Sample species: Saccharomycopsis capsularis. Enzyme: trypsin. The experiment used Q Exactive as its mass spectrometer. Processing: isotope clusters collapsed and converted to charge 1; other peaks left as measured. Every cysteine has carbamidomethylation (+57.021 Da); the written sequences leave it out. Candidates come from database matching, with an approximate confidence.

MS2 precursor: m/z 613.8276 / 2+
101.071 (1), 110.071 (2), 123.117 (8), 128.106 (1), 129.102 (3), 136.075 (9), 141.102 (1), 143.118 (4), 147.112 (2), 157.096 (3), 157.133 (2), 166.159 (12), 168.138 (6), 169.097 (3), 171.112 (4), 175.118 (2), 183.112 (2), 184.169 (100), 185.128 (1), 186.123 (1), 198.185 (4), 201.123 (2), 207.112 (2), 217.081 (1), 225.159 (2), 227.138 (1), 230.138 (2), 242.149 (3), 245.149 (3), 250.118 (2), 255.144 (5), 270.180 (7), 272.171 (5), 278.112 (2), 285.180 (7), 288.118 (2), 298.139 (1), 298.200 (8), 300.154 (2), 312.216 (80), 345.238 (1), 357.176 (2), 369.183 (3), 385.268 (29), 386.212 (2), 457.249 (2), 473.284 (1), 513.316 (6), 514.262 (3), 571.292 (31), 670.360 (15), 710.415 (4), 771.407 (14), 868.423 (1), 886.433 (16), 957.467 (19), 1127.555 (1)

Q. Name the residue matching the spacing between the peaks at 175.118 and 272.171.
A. The gap is 97.053, which matches proline (P), residue mass 97.053.

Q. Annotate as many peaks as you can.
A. 175.118 is y1 +R, 272.171 is y2 +P, 386.212 is y3 +N, 457.249 is y4 +A, 571.292 is y6 +GG, 670.360 is y7 +V, 771.407 is y8 +T, 886.433 is y9 +D, 957.467 is y10 +A, 157.096 is b2 +VG, 270.180 is b3 +I, 255.144 is y2-NH3, 369.183 is y3-NH3, 868.423 is y9-H2O, 129.102 is a2, 242.149 is int GIA, 288.118 is int ADT, 300.154 is int IAD, 357.176 is int GIAD

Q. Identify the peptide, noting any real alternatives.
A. VGIADTVGGANPR, very high

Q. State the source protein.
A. homocitrate synthase (DASC09_000470, A0AAV5QDG0, Saccharomycopsis crataegensis), residues 197 to 209.

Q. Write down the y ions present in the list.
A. y1, y2, y3, y4, y6, y7, y8, y9 and y10.

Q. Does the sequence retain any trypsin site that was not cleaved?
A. None present.

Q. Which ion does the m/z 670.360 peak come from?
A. The signal at m/z 670.360 is annotated y7: the last 7 residues (VGGANPR), charge 1+.